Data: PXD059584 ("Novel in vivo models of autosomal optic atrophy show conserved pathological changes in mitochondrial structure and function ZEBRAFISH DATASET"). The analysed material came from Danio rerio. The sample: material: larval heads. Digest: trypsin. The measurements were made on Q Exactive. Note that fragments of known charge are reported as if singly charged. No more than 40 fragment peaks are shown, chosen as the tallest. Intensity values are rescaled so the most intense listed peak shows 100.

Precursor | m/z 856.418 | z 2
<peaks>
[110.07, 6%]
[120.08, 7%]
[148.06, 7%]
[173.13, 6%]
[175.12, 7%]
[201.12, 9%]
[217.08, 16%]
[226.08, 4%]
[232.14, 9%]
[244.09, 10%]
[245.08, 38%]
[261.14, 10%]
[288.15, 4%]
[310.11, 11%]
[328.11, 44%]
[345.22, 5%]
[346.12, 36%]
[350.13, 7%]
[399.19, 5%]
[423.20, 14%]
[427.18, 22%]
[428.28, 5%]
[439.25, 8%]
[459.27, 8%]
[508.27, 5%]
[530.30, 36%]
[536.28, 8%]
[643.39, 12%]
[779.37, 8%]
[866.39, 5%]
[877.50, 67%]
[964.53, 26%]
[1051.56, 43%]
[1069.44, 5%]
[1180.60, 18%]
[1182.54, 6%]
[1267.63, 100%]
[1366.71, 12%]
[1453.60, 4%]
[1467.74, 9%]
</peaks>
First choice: DETVSESSPHIANIGR (prob. 0.99)
Modifications: none
Share of listed intensity explained: 82%
Cleavages seen: 13 of 15
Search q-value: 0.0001
Neutral mass: 1710.821 Da
Stretches of unproven order: D1-E2, P9-H10
Annotated peaks: y1+ (175.12), y2+ (232.14), y3+ (345.22), y4+ (459.27), y5+ (530.30), y6+ (643.39), y8+ (877.50), y8++ (439.25), y9+ (964.53), y10+ (1051.56), y11+ (1180.60), y12+ (1267.63), y13+ (1366.71), y14+ (1467.74), b2+ (245.08), b3+ (346.12), b10+ (1069.44), b3-H2O+ (328.11), b4-H2O+ (427.18), a2+ (217.08), int(TV-CO) (173.13), int(TV) (201.12), int(TVS) (288.15), imm H (110.07)